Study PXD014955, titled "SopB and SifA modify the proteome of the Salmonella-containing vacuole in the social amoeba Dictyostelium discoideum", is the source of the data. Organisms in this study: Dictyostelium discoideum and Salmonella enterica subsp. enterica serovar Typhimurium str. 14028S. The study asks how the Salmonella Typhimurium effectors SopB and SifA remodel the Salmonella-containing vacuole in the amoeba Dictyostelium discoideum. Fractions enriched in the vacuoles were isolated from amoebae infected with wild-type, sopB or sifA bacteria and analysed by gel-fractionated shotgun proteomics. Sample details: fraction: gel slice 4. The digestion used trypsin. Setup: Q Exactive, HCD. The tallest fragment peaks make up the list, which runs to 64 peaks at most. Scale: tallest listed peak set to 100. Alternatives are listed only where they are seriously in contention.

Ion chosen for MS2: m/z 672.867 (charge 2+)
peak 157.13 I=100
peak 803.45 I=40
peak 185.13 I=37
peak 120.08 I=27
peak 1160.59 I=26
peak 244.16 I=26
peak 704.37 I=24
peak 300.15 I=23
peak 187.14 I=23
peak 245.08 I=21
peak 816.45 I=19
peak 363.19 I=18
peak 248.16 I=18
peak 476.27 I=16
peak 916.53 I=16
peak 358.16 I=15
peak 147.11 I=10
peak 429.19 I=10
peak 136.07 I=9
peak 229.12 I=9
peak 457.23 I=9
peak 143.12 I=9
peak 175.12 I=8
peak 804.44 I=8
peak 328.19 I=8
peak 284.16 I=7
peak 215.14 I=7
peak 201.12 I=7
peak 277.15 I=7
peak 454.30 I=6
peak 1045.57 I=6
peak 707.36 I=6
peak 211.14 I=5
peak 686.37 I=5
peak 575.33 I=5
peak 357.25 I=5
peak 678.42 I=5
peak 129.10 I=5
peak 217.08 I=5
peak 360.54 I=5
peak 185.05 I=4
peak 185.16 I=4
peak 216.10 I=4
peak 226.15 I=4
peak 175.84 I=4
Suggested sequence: AIDELVEVLDTK
Est. probability: 0.99
Next best: none
Molecular formula: C59H101N13O22
Monoisotopic mass: 1343.7184 Da
Intensity explained: 68%
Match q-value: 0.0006
Taxon: Dictyostelium discoideum
Observed mass: 1343.719 Da
Order taken from the database: A1-I2
Assigned peaks: [(129.10, "y1-18"), (147.11, "y1"), (157.13, "a2"), (185.13, "b2"), (201.12, "internal-ID-28"), (217.08, "internal-DT"), (229.12, "internal-ID"), (245.08, "internal-DE"), (248.16, "y2"), (300.15, "b3"), (328.19, "internal-VEV"), (358.16, "internal-IDE"), (363.19, "y3"), (429.19, "b4"), (457.23, "internal-DELV"), (476.27, "y4"), (575.33, "y5"), (686.37, "y6-18"), (704.37, "y6"), (803.45, "y7"), (916.53, "y8"), (1045.57, "y9"), (1160.59, "y10")]